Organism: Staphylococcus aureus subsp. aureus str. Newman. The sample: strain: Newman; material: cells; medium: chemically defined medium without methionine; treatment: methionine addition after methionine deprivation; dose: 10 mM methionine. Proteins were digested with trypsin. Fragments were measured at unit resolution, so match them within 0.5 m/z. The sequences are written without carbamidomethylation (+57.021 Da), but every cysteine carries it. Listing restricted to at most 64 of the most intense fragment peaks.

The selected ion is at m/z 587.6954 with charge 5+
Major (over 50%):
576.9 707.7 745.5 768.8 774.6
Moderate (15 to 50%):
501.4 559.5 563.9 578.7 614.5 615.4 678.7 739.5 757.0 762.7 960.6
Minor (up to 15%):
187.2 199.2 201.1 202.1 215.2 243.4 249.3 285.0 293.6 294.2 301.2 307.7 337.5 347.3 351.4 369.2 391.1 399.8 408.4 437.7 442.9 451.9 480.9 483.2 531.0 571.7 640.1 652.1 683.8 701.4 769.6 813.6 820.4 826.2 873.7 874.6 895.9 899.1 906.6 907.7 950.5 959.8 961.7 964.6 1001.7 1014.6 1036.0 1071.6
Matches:
1) YHSIISNSDNDPEKEKEIFNNLLSK (0.90)
PTMs: none
Theoretical neutral mass: 2933.4407 Da
Precursor mass error: -0.0 ppm
Matched intensity: 40%
Cleavages seen: 9 of 24
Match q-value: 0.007
Protein: Catabolite control protein A (ccpA, P67655)
Organism: Staphylococcus aureus
Precursor neutral mass: 2933.441 Da
Ions assigned: {"b(2)": 301.2, "b(5)(2+)": 307.7, "y(3)": 347.3, "b(6)(2+)": 351.4, "b(7)(2+)": 408.4, "b(8)(2+)": 451.9, "b(4)-H2O": 483.2, "b(4)": 501.4, "y(14)(3+)": 563.9, "y(16)(3+)": 640.1, "y(17)(3+)": 678.7, "b(6)": 701.4, "y(18)(3+)": 707.7, "y(19)(3+)": 745.5, "y(20)(3+)": 774.6, "y(16)(2+)": 959.8}